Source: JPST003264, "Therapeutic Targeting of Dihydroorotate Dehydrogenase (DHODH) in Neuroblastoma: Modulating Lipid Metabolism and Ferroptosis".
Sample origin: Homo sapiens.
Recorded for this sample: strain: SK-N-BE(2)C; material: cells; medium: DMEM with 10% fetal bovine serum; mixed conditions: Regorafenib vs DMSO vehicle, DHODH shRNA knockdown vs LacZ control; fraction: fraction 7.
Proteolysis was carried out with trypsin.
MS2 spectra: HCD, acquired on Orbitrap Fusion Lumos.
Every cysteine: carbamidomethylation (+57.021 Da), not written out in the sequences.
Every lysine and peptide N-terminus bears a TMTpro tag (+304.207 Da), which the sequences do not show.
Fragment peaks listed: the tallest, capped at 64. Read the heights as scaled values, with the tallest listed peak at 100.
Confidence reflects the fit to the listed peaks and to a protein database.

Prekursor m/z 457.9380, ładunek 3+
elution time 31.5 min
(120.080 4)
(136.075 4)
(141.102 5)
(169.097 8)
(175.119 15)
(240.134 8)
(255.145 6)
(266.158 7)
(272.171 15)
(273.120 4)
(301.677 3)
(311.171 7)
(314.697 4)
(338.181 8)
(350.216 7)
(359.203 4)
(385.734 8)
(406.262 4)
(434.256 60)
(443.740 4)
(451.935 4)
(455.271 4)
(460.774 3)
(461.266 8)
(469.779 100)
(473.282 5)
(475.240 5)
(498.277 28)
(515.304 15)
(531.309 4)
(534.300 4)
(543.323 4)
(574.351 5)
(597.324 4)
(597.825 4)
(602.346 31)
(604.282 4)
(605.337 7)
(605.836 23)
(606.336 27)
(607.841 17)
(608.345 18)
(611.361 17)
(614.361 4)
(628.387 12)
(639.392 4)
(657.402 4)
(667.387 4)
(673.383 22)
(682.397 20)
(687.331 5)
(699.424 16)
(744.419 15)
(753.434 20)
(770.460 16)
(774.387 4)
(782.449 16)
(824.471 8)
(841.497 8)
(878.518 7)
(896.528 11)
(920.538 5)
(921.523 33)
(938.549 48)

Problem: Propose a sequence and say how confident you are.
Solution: EPAAAISRPR [secure]

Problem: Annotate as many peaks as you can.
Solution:
  141.102 int(PA-CO)
  169.097 int(PA)
  175.119 y1
  240.134 int(PAA)
  255.145 y2-NH3
  272.171 y2
  311.171 int(PAAA)
  314.697 y5^2
  350.216 y6^2
  385.734 y7^2
  406.262 a1
  434.256 b1
  451.935 parent-H2O^3
  460.774 y9-H2O^2
  461.266 y9-NH3^2
  469.779 y9^2
  498.277 y4-NH3
  515.304 y4
  531.309 b2
  574.351 a3
  602.346 b3
  611.361 y5-NH3
  628.387 y5
  673.383 b4
  682.397 y6-NH3
  699.424 y6
  744.419 b5
  753.434 y7-NH3
  770.460 y7
  824.471 y8-NH3
  841.497 y8
  920.538 y9-H2O
  921.523 y9-NH3
  938.549 y9

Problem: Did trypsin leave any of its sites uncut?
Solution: No missed sites.

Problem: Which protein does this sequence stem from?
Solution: Drebrin-like protein (DBNL, Q9UJU6), residues 300 to 309.

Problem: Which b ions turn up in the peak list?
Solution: b1, b2, b3, b4 and b5.